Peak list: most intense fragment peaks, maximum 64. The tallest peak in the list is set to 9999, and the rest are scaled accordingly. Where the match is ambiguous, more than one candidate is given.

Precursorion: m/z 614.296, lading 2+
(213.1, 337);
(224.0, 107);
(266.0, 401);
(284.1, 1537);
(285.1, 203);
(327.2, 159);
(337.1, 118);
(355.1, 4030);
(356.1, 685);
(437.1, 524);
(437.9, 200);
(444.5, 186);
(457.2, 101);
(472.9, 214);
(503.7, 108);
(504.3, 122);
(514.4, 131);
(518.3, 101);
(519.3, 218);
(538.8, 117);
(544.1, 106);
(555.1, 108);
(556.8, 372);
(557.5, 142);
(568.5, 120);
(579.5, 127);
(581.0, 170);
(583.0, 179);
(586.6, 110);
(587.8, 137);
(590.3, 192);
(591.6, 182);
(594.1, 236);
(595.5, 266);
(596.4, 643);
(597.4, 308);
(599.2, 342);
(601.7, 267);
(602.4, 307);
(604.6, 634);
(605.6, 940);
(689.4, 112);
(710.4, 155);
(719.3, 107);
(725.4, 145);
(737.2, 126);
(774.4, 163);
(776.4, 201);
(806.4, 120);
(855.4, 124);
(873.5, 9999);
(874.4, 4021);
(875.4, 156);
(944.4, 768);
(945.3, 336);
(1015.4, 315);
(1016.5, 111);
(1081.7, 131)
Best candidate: DPAAPGEASLGDK - 0.99
PTMs: none
Molecular formula: C51H82N14O21
Monoisotopic mass: 1226.5779 Da
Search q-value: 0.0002
From protein: Cytochrome P450 (KP509_30G051500, A0A8T2R436)
Stretches of unproven order: G6-A8, S9-K13
Marked peaks:
(213.1, 337) b2;
(224.0, 107) ?;
(266.0, 401) b3-H2O;
(284.1, 1537) b3;
(285.1, 203) ?;
(327.2, 159) ?;
(337.1, 118) ?;
(355.1, 4030) b4;
(356.1, 685) b4 M+1;
(437.1, 524) y9++;
(437.9, 200) ?;
(444.5, 186) ?;
(457.2, 101) ?;
(472.9, 214) y10++;
(503.7, 108) ?;
(504.3, 122) ?;
(514.4, 131) ?;
(518.3, 101) ?;
(519.3, 218) y5;
(538.8, 117) ?;
(544.1, 106) ?;
(555.1, 108) ?;
(556.8, 372) y12++;
(557.5, 142) ?;
(568.5, 120) ?;
(579.5, 127) ?;
(581.0, 170) ?;
(583.0, 179) ?;
(586.6, 110) ?;
(587.8, 137) ?;
(590.3, 192) ?;
(591.6, 182) ?;
(594.1, 236) ?;
(595.5, 266) ?;
(596.4, 643) ?;
(597.4, 308) ?;
(599.2, 342) ?;
(601.7, 267) ?;
(602.4, 307) ?;
(604.6, 634) ?;
(605.6, 940) p-H2O++;
(689.4, 112) ?;
(710.4, 155) ?;
(719.3, 107) ?;
(725.4, 145) ?;
(737.2, 126) ?;
(774.4, 163) ?;
(776.4, 201) y8;
(806.4, 120) ?;
(855.4, 124) ?;
(873.5, 9999) y9;
(874.4, 4021) y9 M+1;
(875.4, 156) ?;
(944.4, 768) y10;
(945.3, 336) y10 M+1;
(1015.4, 315) y11;
(1016.5, 111) y11 M+1;
(1081.7, 131) ?

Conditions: The sample originates from Ceratopteris richardii. The sample: run type: fraction series; material: frond extract; extract: native extract, size exclusion chromatography. Peptides were produced with trypsin as the protease. Acquisition was done on Orbitrap Fusion. Expect fragment mass errors of up to 0.5 m/z.